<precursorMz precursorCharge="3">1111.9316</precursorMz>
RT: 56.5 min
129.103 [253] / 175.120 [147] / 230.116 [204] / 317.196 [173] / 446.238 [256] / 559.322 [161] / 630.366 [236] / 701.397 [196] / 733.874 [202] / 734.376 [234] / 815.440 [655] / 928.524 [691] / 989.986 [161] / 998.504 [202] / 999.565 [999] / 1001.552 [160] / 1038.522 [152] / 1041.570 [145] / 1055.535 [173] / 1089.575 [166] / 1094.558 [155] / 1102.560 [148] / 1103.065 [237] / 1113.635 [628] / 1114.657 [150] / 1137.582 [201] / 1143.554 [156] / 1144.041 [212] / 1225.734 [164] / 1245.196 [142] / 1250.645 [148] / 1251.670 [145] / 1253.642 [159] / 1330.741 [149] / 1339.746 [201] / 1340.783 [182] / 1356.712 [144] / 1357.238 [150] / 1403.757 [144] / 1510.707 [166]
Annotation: y1 +R at 175.120, y3 +AA at 317.196, y4 +E at 446.238, y5 +I at 559.322, y6 +A at 630.366, y7 +A at 701.397, y8 +N at 815.440, y9 +L at 928.524, y10 +A at 999.565, y12 +LL at 1225.734, b10 at 1038.522, b11 +V at 1137.582, b14++ +ITD at 733.874, b21-H2O++ at 1102.560, b21-NH3++ at 1103.065, b24-NH3++ at 1251.670, int. QT at 230.116, b14++ isotope at 734.376
Hits:
- QAEGIGHIMTVITDIADQTNLLALNAAIEAAR | very likely, 90%
Molecular formula: C143H241N41O48S
Theoretical neutral mass: 3332.7398 Da
Precursor error: +9.9 ppm
Cleavages seen: 13 of 31
Protein: Methyl-accepting chemotaxis protein, putative (DVU_2309, Q729P1)
Residues whose order the peaks leave open: Q1-T10, I12-D14, I15-N20

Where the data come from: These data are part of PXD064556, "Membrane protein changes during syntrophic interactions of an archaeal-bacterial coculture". The study's record names Nitratidesulfovibrio vulgaris str. Hildenborough and Methanococcus maripaludis S2. Conditions of this sample: material: whole cells; medium: CCMA medium, anaerobic, 37 °C; time: stationary phase. Cleavage enzyme: trypsin. Spectra from Orbitrap Exploris 480, fragmentation method HCD.